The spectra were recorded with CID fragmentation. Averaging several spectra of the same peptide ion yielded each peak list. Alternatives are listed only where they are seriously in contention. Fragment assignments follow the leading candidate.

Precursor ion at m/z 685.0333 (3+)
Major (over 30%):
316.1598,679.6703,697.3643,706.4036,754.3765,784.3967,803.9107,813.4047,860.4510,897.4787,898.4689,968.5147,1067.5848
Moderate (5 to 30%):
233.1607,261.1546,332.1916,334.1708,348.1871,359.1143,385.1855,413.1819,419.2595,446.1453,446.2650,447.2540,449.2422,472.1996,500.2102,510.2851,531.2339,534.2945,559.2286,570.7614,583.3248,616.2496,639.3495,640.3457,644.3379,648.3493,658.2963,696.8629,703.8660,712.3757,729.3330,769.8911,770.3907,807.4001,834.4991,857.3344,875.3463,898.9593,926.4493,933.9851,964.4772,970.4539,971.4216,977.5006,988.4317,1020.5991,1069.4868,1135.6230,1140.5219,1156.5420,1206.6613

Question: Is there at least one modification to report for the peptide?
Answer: Negative.

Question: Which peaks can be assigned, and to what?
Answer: y4 (510.2851), y6 +PV (706.4036), y7 +K (834.4991), y9 +SV (1020.5991), y10 +D (1135.6230), y11 +A (1206.6613), y12++ +A (639.3495), y13++ +D (696.8629), y14++ +D (754.3765), y15++ +V (803.9107), y16++ +I (860.4510), y17++ +F (933.9851), y18++ +S (977.5006), b3 +VSF (334.1708), b4 +I (447.2540), b3-H2O (316.1598), a4 (419.2595), internal-SFI (348.1871)

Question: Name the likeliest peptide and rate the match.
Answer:
1) VSFIVDDAADSVKPVTYVK 99%